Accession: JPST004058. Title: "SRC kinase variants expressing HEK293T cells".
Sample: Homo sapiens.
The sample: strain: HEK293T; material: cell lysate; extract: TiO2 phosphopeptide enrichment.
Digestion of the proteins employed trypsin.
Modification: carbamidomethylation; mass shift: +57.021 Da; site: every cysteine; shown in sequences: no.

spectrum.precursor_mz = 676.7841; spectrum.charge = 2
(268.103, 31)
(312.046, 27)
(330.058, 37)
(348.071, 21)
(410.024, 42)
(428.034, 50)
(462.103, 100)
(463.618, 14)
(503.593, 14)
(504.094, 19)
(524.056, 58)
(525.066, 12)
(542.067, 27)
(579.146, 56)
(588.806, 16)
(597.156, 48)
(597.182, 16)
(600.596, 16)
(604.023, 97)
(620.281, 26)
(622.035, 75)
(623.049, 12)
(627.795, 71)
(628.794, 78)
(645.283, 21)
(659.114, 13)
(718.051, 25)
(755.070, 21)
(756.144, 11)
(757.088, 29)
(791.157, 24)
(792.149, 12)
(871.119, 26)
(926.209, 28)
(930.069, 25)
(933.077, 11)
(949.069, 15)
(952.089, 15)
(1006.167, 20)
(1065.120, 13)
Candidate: AQNGRT(ph)PEDER
Match probability: 60%
Lower-ranked matches: something unlisted [40%]
Marked peaks:
627.795	precursor-H3PO4(2+)
645.283	y5